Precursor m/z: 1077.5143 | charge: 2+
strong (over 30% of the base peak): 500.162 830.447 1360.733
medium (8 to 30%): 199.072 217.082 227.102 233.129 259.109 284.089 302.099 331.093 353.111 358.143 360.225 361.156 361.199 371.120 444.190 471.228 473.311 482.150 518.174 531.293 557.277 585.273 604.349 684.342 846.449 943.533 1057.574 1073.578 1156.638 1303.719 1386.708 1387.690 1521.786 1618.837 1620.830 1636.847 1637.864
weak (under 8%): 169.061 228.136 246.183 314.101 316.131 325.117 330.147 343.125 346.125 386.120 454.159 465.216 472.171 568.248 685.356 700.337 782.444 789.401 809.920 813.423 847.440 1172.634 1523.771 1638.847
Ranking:
- EGDSEP(ox)YGFVNLPEMINVK	firm, 99%
Molecular formula: C95H144N22O33S | Error: +7.1 ppm | Explained intensity: 59% | Taxon: Dictyostelium discoideum
Labelled peaks:
830.447: y7
1360.733: y12
500.162: b5-H2O
199.072: internal SE-H2O
371.120: b4-H2O
360.225: y3
1618.837: y14-H2O
1057.574: y9
227.102: internal PE
943.533: y8
358.143: internal PEM
1156.638: y10
284.089: b3-H2O
518.174: b5
684.342: internal PEMINV
302.099: b3
1303.719: y11
585.273: internal PEMIN
217.082: internal SE
473.311: y4
604.349: y5
471.228: internal LPEM
1636.847: y14
169.061: b2-H2O
813.423: y7-NH3
228.136: internal NL
809.920: y14-H2O++
246.183: y2

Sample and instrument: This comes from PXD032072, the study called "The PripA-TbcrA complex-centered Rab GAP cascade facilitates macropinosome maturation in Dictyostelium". Organism: Dictyostelium discoideum. The proteins were cleaved with trypsin. MS/MS on Q Exactive, fragmentation by HCD.